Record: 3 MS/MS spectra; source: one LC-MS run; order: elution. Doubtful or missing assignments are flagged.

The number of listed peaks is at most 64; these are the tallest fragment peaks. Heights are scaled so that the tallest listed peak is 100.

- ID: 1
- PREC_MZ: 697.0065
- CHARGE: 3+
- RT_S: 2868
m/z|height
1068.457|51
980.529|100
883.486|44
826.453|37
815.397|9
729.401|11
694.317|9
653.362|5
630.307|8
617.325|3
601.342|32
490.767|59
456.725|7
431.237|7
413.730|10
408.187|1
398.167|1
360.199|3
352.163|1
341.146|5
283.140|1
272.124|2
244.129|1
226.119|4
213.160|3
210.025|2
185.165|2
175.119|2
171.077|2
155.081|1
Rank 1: GSPGADGPAGAP(ox)GTPGPQGIAGQR [speculative]
Annotation: 155.081 -> internal-PG, 171.077 -> internal-P(ox)G, 175.119 -> y1, 226.119 -> internal-PQ, 272.124 -> internal-P(ox)GT, 283.140 -> internal-GPQ, 341.146 -> internal-PGAD, 352.163 -> b5-18, 360.199 -> y3, 398.167 -> internal-PGADG, 413.730 -> y8^2+, 431.237 -> y4, 490.767 -> y10^2+, 601.342 -> y6, 617.325 -> y13-18^2+, 729.401 -> y7, 826.453 -> y8, 980.529 -> y10

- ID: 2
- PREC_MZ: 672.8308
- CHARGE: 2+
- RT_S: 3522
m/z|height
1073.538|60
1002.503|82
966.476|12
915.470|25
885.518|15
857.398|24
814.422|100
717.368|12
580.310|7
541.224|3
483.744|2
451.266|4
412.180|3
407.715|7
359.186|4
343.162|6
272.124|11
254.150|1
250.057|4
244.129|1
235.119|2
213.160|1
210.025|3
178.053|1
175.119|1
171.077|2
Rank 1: (carb)-DIASTPHELYR [fair]
Annotation: 175.119 -> y1, 235.119 -> internal-PH, 244.129 -> a2, 272.124 -> b2, 343.162 -> b3, 359.186 -> y5^2+, 407.715 -> y6^2+, 412.180 -> b4-18, 451.266 -> y3, 580.310 -> y4, 717.368 -> y5, 814.422 -> y6, 915.470 -> y7, 1002.503 -> y8, 1073.538 -> y9

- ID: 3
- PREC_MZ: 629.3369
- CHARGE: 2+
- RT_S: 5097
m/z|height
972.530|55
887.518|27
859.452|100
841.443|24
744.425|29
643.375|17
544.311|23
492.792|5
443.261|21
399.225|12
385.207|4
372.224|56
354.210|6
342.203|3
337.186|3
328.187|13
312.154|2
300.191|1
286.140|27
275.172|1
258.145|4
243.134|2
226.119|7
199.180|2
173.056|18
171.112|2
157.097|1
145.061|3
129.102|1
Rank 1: (carb)-ELLDTVTAPQK [good]
Annotation: 129.102 -> y1-18, 145.061 -> a1, 173.056 -> b1, 226.119 -> internal-PQ, 258.145 -> a2, 275.172 -> y2, 286.140 -> b2, 342.203 -> internal-LLD, 372.224 -> y3, 399.225 -> b3, 443.261 -> y4, 544.311 -> y5, 643.375 -> y6, 744.425 -> y7, 841.443 -> y8-18, 859.452 -> y8, 972.530 -> y9

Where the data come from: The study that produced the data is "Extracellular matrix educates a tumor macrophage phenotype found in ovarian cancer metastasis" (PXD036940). Sample species: Homo sapiens. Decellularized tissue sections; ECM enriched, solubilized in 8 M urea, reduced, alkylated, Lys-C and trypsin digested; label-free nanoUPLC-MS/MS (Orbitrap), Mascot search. Recorded for this sample: clinical group: ovarian cancer metastasis; extract: ECM enrichment, urea solubilization, trypsin digest. The digest was prepared with trypsin. The experiment used Q Exactive as its mass spectrometer.